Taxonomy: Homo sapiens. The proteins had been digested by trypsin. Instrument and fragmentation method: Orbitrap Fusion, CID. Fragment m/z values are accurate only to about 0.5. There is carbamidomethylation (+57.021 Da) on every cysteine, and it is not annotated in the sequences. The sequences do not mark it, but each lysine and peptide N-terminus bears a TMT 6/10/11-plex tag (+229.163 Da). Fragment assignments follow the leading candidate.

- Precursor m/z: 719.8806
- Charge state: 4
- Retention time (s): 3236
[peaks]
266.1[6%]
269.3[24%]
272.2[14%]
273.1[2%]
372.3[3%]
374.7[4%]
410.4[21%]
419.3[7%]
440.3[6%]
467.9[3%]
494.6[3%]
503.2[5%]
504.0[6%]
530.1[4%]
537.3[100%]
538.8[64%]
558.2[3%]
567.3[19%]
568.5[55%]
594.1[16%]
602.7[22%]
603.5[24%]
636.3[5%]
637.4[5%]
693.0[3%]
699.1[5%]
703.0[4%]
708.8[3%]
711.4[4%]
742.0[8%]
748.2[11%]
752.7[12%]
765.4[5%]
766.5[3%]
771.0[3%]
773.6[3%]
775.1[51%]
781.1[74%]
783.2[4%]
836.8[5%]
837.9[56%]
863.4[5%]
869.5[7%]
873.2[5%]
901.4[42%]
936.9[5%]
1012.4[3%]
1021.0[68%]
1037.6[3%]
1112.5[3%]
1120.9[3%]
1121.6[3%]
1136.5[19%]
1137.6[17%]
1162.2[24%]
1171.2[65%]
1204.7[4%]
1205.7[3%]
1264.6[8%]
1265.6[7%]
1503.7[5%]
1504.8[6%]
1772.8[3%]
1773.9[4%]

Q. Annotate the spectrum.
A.
y2 +PR: 272.2
y4 +PA: 440.3
y5 +P: 537.3
y5++: 269.3
y6 +V: 636.3
y17++: 901.4
b2 +AA: 372.3
b4 +PV: 568.5
b11++: 567.3
b15++: 773.6
y16-H2O++: 863.4
b14-H2O++: 699.1

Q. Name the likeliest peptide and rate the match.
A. AAPVPTAPAAGAPLMDFGNDFVPPAPR
Assignment confidence: near certain, 99%

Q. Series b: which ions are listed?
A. b2, b4, b11 and b15.

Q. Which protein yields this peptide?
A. Reticulon-4 (RTN4, Q9NQC3), residues 65 to 91.

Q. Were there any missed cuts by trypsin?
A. Zero missed sites.

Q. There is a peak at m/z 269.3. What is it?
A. Peak at m/z 269.3, assigned y5++: the last 5 residues (PPAPR), charge 2+.